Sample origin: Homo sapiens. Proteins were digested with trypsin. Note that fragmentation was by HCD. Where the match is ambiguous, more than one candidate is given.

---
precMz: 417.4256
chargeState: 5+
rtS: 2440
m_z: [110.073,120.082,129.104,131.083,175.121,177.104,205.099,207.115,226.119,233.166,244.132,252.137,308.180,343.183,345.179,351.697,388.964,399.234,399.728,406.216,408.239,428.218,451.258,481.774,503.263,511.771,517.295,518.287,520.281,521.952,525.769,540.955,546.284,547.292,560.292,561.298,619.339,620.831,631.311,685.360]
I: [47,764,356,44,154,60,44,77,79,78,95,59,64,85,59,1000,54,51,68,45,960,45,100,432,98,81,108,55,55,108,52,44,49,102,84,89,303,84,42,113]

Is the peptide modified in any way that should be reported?
None to report.

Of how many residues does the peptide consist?
It contains 18 residues.

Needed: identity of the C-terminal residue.
R (arginine).

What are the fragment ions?
175.121 y1 +R; 308.180 y4^2+ +FHR; 351.697 y5^2+ +S; 408.239 y6^2+ +I; 481.774 y7^2+ +F; 517.295 y8^2+ +A; 619.339 y10^2+ +GF; 244.132 b2 +DK; 345.179 b3 +T; 631.311 b6 +TGQ; 525.769 b10^2+; 451.258 y3-NH3; 685.360 y5-NH3; 343.183 y5-NH3^2+; 399.234 y6-H2O^2+; 399.728 y6-NH3^2+; 226.119 b2-H2O; 428.218 b4-H2O; 177.104 int GF-CO; 205.099 int GF; 110.073 immonium H; 120.082 immonium F

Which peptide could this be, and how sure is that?
DKTTGQSKGFAFISFHRR
Probability correct: 0.99
Could also be: -

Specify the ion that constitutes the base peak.
The m/z 351.697 peak is y5^2+, meaning the last 5 residues (SFHRR), charge 2+.

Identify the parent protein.
Eukaryotic translation initiation factor 3 subunit G (EIF3G, O75821), residues 273 to 290.

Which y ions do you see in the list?
y1, y4, y5, y6, y7, y8 and y10.